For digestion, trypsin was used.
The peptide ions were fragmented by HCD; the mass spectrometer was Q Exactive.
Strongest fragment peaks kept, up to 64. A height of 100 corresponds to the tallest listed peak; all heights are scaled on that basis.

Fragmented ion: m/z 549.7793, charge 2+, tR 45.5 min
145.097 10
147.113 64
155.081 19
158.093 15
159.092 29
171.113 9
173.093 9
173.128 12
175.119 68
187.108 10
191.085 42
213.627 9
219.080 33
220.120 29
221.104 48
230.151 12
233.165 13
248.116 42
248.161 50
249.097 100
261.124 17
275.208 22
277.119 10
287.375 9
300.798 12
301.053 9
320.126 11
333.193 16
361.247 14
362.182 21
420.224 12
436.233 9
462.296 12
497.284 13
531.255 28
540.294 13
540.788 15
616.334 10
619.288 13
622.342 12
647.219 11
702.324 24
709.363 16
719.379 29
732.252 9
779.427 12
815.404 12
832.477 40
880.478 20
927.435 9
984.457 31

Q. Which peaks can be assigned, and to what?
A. y1 at 147.11; y2 at 275.21; y6 at 779.43; y7 at 880.48; b2 at 219.08; b3 at 320.13; b2-CH4SO at 155.08; a2 at 191.09

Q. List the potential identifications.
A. M[+15.9949]ATFEIDKK - highly likely

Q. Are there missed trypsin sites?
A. 1 left uncut: after K8.

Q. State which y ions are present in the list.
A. y1, y2, y6 and y7.

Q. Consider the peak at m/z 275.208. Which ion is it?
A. That's y2 at m/z 275.208, in other words the last 2 residues (KK), charge 1+.

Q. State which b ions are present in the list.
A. b2 and b3.